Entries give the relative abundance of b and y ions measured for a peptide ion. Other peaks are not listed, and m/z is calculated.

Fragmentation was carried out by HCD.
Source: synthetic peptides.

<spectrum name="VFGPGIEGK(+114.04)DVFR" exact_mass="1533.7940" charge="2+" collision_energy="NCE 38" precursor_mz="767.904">
<mz_array>175.119 247.144 322.187 421.256 536.283 616.325 778.421 835.442 964.485 1077.569 1134.590 1231.643 1288.664</mz_array>
<intensity_array>22 11 12 29 13 29 9 78 100 23 50 18 38</intensity_array>
<annotation>"y1" "b2" "y2" "y3" "y4" "y10^2" "y5" "y6" "y7" "y8" "y9" "y10" "y11"</annotation>
</spectrum>

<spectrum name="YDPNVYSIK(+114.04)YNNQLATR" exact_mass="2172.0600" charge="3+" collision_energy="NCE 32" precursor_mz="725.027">
<mz_array>175.119 276.167 279.098 347.204 460.288 490.193 588.346 589.262 611.320 667.862 702.389 711.378 792.910 816.432 842.444 979.496 1221.633 1334.718 1421.750 1584.813</mz_array>
<intensity_array>30 24 25 53 58 6 43 13 23 6 43 8 6 69 5 100 38 9 10 8</intensity_array>
<annotation>"y1" "y2" "b2" "y3" "y4" "b4" "y5" "b5" "y9^2" "y10^2" "y6" "y11^2" "y12^2" "y7" "y13^2" "y8" "y9" "y10" "y11" "y12"</annotation>
</spectrum>

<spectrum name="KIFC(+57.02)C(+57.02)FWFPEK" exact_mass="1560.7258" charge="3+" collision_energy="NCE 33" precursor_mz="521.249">
<mz_array>147.113 187.108 242.186 260.642 275.146 276.155 373.208 389.255 520.277 549.285 706.356 709.316 853.424 856.384 1013.455 1042.464</mz_array>
<intensity_array>18 2 5 3 2 9 100 7 50 11 28 20 7 16 2 4</intensity_array>
<annotation>"y1" "y3^2" "b2" "y4^2" "b4^2" "y2" "y3" "b3" "y4" "b4" "y5" "b5" "y6" "b6" "y7" "b7"</annotation>
</spectrum>

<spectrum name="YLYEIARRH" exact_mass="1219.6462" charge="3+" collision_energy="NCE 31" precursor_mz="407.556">
<mz_array>156.077 277.155 312.178 326.704 391.225 455.245 472.757 529.299</mz_array>
<intensity_array>8 8 1 12 11 2 100 60</intensity_array>
<annotation>"y1" "b2" "y2" "y5^2" "y6^2" "b7^2" "y7^2" "y8^2"</annotation>
</spectrum>

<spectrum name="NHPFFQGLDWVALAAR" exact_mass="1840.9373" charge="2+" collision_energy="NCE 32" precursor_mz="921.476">
<mz_array>175.119 246.156 252.109 317.193 349.162 430.277 496.230 501.314 600.383 643.299 771.357 786.462 795.925 864.454 901.489 1014.573 1056.490 1071.595 1199.653 1346.722 1493.790 1590.843</mz_array>
<intensity_array>6 3 100 5 4 3 5 7 5 4 3 26 11 2 11 5 2 26 12 19 9 63</intensity_array>
<annotation>"y1" "y2" "b2" "y3" "b3" "y4" "b4" "y5" "y6" "b5" "b6" "y7" "y14^2" "y15^2" "y8" "y9" "b9" "y10" "y11" "y12" "y13" "y14"</annotation>
</spectrum>

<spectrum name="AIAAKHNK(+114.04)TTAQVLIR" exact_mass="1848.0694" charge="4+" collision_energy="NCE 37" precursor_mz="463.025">
<mz_array>175.119 185.128 198.124 201.147 256.166 288.203 327.203 401.287 500.355 525.296 575.820 628.414 675.368 697.897 699.451 706.399 800.499 901.547 1257.727</mz_array>
<intensity_array>50 30 1 5 12 47 3 100 68 4 5 27 3 3 16 3 13 7 1</intensity_array>
<annotation>"y1" "b2" "b6^3" "y3^2" "b3" "y2" "b4" "y3" "y4" "b9^2" "b10^2" "y5" "b12^2" "y11^2" "y6" "b7" "y7" "y8" "y10"</annotation>
</spectrum>

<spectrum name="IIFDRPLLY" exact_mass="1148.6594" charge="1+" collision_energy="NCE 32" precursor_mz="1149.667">
<mz_array>227.175 295.165 374.244 489.271 505.302 645.372 661.403 776.430 855.509 923.499 968.593</mz_array>
<intensity_array>16 5 3 4 24 74 100 3 6 3 31</intensity_array>
<annotation>"b2" "y2" "b3" "b4" "y4" "b5" "y5" "y6" "b7" "y7" "b8"</annotation>
</spectrum>

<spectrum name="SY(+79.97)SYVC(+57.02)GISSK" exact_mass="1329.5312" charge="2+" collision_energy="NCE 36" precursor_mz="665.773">
<mz_array>147.113 234.145 321.177 331.069 418.101 434.261 491.282 581.164 651.313 750.381 913.445 1000.477</mz_array>
<intensity_array>43 13 60 100 39 9 33 7 68 35 21 33</intensity_array>
<annotation>"y1" "y2" "y3" "b2" "b3" "y4" "y5" "b4" "y6" "y7" "y8" "y9"</annotation>
</spectrum>

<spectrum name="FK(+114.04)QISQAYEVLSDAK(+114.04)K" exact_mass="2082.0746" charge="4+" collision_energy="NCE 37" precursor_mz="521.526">
<mz_array>147.113 259.640 331.677 359.698 388.219 389.251 390.214 423.727 460.288 518.272 575.315 631.356 646.330 662.347 683.354 718.388 775.431 846.447 847.441 874.499 917.484 1003.542 1080.547 1166.605 1209.590 1237.642</mz_array>
<intensity_array>15 1 5 7 2 31 13 3 39 45 30 22 3 100 5 14 50 5 3 20 18 11 3 3 4 2</intensity_array>
<annotation>"y1" "b3^2" "y5^2" "b5^2" "y6^2" "y2" "b2" "b6^2" "y3" "b3" "y4" "b4" "b15^3" "y5" "y11^2" "b5" "y6" "b6" "y14^2" "y7" "b7" "y8" "b8" "y9" "b9" "y10"</annotation>
</spectrum>

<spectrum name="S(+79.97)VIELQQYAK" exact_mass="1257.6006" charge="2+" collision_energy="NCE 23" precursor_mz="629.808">
<mz_array>147.113 218.150 267.074 380.158 381.213 496.774 509.201 509.272 546.308 622.285 637.330 750.414 879.457 992.541 1091.609</mz_array>
<intensity_array>12 11 17 28 13 43 11 17 2 3 41 49 100 39 2</intensity_array>
<annotation>"y1" "y2" "b2" "b3" "y3" "y8^2" "b4" "y4" "y9^2" "b5" "y5" "y6" "y7" "y8" "y9"</annotation>
</spectrum>

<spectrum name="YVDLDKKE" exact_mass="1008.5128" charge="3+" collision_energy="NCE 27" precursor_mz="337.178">
<mz_array>148.060 202.629 260.142 263.139 276.155 316.684 374.198 378.166 404.250 423.732 519.277 632.361 747.388</mz_array>
<intensity_array>24 12 12 12 44 60 96 16 52 100 80 64 96</intensity_array>
<annotation>"y1" "y3^2" "y4^2" "b2" "y2" "y5^2" "y6^2" "b3" "y3" "y7^2" "y4" "y5" "y6"</annotation>
</spectrum>